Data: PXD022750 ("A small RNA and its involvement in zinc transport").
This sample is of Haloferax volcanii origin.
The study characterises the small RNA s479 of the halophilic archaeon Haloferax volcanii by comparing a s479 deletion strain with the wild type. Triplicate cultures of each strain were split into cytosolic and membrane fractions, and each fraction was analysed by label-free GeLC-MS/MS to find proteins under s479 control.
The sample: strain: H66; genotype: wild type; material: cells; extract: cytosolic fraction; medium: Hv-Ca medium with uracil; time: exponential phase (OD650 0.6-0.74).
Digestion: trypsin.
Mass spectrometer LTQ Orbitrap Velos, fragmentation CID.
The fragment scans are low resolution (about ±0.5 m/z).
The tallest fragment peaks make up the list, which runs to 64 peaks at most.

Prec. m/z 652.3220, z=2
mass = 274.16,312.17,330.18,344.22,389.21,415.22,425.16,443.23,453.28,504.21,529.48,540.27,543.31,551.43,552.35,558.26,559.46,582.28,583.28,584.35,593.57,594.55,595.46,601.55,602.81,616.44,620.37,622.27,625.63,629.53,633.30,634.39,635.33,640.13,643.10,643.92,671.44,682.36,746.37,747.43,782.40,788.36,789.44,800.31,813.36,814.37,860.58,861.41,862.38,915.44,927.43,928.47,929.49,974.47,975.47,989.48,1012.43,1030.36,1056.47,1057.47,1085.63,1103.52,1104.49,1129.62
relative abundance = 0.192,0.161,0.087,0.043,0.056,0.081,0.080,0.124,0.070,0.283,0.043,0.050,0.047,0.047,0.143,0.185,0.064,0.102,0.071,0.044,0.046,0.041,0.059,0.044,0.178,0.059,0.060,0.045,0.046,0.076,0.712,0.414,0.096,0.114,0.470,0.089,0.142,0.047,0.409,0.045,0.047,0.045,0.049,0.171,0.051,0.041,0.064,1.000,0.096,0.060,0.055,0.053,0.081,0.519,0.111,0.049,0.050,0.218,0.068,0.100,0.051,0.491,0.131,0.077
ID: VTELDLEDDVR (99%)
PTMs: none; Elemental formula: C54H90N14O23; Matched intensity: 73%; Bond coverage: 10 of 10; Protein's organism: Haloferax volcanii; Measured neutral mass: 1302.629 Da; Order not shown by the fragments: none
Peaks accounted for: y(2) at 274.16, y(3) at 389.21, y(4) at 504.21, y(5) at 633.30, y(6) at 746.37, y(7) at 861.41, y(8) at 974.47, y(9) at 1103.52, y(9) 2+ at 552.35, y(10) 2+ at 602.81, b(3) at 330.18, b(4) at 443.23, b(5) at 558.26, b(6) at 671.44, b(7) at 800.31, b(8) at 915.44, b(9) at 1030.36, b(10) at 1129.62, b(3)-H2O at 312.17, b(4)-H2O at 425.16, b(5)-H2O at 540.27, b(7)-H2O at 782.40, b(9)-H2O at 1012.43, a(4) at 415.22, p-H2O 2+ at 643.10, b(5) M+1 at 559.46, y(6) M+1 at 747.43, y(7) M+1 at 862.38, y(8) M+1 at 975.47, y(9) M+1 at 1104.49